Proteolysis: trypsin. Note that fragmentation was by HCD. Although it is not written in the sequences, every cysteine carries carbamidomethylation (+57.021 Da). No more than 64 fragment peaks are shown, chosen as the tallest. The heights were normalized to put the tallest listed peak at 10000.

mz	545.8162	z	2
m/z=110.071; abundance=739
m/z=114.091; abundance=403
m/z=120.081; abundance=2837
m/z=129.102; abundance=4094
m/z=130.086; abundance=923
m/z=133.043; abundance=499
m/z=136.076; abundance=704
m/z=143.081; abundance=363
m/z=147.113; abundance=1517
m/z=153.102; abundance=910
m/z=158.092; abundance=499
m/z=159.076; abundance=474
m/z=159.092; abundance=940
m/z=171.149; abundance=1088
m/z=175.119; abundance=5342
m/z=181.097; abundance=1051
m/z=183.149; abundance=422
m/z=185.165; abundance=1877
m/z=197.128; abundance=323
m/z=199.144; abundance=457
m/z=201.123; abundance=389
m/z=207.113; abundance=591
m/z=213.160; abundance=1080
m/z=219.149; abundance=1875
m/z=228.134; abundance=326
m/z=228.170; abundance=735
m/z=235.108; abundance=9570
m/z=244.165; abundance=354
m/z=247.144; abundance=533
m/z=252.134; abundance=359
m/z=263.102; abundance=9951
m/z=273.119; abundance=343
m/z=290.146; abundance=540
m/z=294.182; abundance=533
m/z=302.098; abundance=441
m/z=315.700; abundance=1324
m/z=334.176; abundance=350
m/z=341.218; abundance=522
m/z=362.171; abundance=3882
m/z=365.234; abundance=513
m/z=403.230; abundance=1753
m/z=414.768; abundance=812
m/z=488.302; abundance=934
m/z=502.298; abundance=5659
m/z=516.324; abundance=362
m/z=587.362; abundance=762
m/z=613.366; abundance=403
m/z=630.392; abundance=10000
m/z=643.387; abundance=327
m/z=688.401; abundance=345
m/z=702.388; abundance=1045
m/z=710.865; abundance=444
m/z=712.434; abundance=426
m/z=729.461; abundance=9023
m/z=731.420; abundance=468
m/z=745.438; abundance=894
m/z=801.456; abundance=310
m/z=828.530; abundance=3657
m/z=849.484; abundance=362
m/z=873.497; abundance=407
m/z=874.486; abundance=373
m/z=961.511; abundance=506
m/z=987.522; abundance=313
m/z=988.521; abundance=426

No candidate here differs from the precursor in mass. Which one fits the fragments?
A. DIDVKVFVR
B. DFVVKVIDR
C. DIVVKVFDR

Choice B (DFVVKVIDR).

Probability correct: 99%
Explained peaks:
y5	630.39
b2	263.10
a2	235.11
y6	729.46
y4	502.30
y1	175.12
b3	362.17
y7	828.53
immonium F	120.08
internal VI-28	185.17
internal FV-28	219.15
y3	403.23
y5^2	315.70
internal VV-28	171.15
internal VI	213.16
y8^2	488.30
y7^2	414.77
internal VK	228.17
y2	290.15
internal FV	247.14
y6^2	365.23
y1-17	158.09
internal VV	199.14
y6-17	712.43
y5-17	613.37
a3	334.18
b6	688.40
y2-17	273.12